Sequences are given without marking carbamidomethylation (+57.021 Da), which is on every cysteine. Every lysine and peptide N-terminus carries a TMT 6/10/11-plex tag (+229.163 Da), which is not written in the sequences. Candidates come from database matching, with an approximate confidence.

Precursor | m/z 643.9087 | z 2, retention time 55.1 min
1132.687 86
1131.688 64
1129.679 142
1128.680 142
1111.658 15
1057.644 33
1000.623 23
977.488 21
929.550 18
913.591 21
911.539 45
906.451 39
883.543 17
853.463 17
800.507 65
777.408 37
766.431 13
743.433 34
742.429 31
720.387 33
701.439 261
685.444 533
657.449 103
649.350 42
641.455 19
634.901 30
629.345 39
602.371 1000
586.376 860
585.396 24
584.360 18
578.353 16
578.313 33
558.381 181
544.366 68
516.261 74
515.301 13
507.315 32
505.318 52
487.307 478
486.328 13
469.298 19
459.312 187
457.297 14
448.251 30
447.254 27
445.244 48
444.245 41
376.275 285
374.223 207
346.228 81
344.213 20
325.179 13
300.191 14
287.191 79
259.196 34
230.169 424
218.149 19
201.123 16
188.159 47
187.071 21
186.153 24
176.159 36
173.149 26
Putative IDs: {"GSLVVPEK": "99%"}
Formula: C53[13C]8H105N11[15N]2O16 | Explained intensity: 78% | Bond coverage: 7 of 7 | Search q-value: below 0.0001 | Measured neutral mass: 1285.803 Da | Stretches of unproven order: none
Identified fragments: y1 = 376.275 | y2 = 505.318 | y3 = 602.371 | y4 = 701.439 | y5 = 800.507 | y6 = 913.591 | y6^2 = 457.297 | y7 = 1000.623 | b1 = 287.191 | b2 = 374.223 | b3 = 487.307 | b4 = 586.376 | b5 = 685.444 | b7 = 911.539 | y3-18 = 584.360 | b3-18 = 469.298 | a1 = 259.196 | a2 = 346.228 | a3 = 459.312 | a4 = 558.381 | a5 = 657.449 | a7 = 883.543 | precursor-18^2 = 634.901 | int(SL) = 201.123 | int(SLV) = 300.191 | intact tag = 230.169

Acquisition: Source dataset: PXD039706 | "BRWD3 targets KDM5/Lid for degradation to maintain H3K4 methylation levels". Species sampled: Drosophila melanogaster. Conditions of this sample: material: embryos; time: 18-24 h after egg laying; extract: anti-HA immunoprecipitation; mixed conditions: BRWD3-HA IP and Oregon-R control IP, 3 replicates each. Proteins were cut into peptides with trypsin. The mass spectrometer used was Orbitrap Fusion, with HCD as the fragmentation method.